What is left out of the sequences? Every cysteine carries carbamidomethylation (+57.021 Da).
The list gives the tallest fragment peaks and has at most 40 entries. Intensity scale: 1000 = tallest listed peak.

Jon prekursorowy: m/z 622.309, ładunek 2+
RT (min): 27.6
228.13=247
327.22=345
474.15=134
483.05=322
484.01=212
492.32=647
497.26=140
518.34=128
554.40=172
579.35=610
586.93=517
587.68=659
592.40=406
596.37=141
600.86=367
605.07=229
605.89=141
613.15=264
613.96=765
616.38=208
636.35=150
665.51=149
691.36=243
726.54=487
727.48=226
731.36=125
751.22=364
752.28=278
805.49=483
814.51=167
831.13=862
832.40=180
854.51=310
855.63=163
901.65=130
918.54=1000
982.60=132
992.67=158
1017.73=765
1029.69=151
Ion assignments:
492.32: y4
579.35: y5
726.54: y6
854.51: y7
982.60: y8
518.34: b4
832.40: b7-NH3
613.15: prec-H2O²⁺
727.48: y6+i
855.63: y7+i
Proposed sequence: FNQQFSPTFK
ID confidence: confident
Not ruled out: n/a
Share of listed intensity explained: 24% | Bonds covered: 5 of 9 | Protein: Tryptophan--tRNA ligase (trpS, A0AAC9W2Z0) | Location: 167-176 | Organism: Eubacterium limosum | Observed mass: 1242.603 Da | Stretches of unproven order: F1-N2, P7-K10

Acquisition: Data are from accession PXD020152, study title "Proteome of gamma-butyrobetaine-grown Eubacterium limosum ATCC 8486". Source organism: Eubacterium limosum. The sample: strain: ATCC 8486; genome: CP019962.1; material: cells; treatment: gamma-butyrobetaine as growth substrate; dose: 50 mM; medium: defined anaerobic low salt medium. The digestion used trypsin. Instrument | Orbitrap Fusion. MS2 resolution: low (0.5 m/z tolerance).